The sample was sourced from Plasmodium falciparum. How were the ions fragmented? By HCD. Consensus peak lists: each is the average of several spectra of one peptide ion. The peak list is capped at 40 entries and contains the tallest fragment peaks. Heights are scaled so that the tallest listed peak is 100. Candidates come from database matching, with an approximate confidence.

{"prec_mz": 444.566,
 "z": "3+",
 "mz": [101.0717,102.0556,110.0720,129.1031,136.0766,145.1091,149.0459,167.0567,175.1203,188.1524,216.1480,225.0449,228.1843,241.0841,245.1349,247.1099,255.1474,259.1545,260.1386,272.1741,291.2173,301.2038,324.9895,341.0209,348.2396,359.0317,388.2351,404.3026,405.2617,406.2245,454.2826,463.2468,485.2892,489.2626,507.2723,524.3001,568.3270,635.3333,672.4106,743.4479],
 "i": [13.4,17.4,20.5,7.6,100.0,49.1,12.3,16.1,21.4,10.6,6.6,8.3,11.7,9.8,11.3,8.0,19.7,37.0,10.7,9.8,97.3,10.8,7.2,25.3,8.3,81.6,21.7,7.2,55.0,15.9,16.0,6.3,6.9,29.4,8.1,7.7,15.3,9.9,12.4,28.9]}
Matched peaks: 101.0717 [immonium Q]; 102.0556 [immonium E]; 136.0766 [immonium Y]; 145.1091 [tag ion]; 259.1545 [b1]; 291.2173 [y1]; 388.2351 [y2-NH3]; 405.2617 [y2]; 406.2245 [b2]; 489.2626 [b3-H2O]; 507.2723 [b3]; 568.3270 [y3]; 635.3333 [b4]
Likeliest peptide: [iTRAQ4plex]-NFTQEYNK[iTRAQ4plex]
Confidence: 0.99
Molecular formula: C54[13C]6H90N14[15N]2O18; Explained intensity: 54%; Backbone bonds with an ion: 7 of 7